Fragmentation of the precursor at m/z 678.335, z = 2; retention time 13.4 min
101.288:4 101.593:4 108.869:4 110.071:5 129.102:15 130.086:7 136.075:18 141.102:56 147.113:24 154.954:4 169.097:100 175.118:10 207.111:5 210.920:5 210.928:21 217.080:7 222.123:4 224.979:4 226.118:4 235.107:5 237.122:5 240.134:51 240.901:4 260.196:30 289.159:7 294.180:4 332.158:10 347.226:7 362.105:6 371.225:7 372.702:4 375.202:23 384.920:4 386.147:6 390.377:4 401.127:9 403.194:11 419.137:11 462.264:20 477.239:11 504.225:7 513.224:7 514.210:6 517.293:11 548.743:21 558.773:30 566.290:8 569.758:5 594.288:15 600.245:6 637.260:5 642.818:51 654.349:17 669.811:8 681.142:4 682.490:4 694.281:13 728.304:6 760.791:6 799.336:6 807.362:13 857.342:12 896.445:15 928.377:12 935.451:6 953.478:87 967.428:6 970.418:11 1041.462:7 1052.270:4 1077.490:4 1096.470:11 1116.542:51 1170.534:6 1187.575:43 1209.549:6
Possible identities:
1. APAYGGGQHQEIK	90%
Mods: none
Formula: C59H90N18O19
Monoisotopic mass: 1354.6630 Da
Bond coverage: 10 of 12
Residues the ladder does not order: G6-Q8
Peak identities:
* 169.097 = b2
* 953.478 = y9
* 141.102 = a2
* 240.134 = b3
* 642.818 = y12++
* 1116.542 = y10
* 1187.575 = y11
* 260.196 = y2
* 558.773 = y10++
* 147.113 = y1
* 375.202 = a4
* 548.743 = b11++
* 136.075 = imm(Y)
* 654.349 = y5
* 896.445 = y8
* 129.102 = y1-H2O
* 594.288 = y11++
* 517.293 = y4
* 1096.470 = b11
* 403.194 = b4
* 477.239 = y9++
* 332.158 = PAY internal
* 371.225 = y3-H2O
* 130.086 = y1-NH3
* 1209.549 = b12
* 1170.534 = y11-NH3
* 935.451 = y9-H2O
* 967.428 = b10
* 207.111 = AY-CO internal
* 110.071 = imm(H)
* 235.107 = AY internal
* 222.123 = b3-H2O

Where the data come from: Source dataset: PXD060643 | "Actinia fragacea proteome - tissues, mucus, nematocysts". The specimen is from Actinia fragacea. Conditions of this sample: material: nematocysts; extract: SDT buffer protein extract, trypsin digest. Digested with trypsin. Acquired on Q Exactive HF.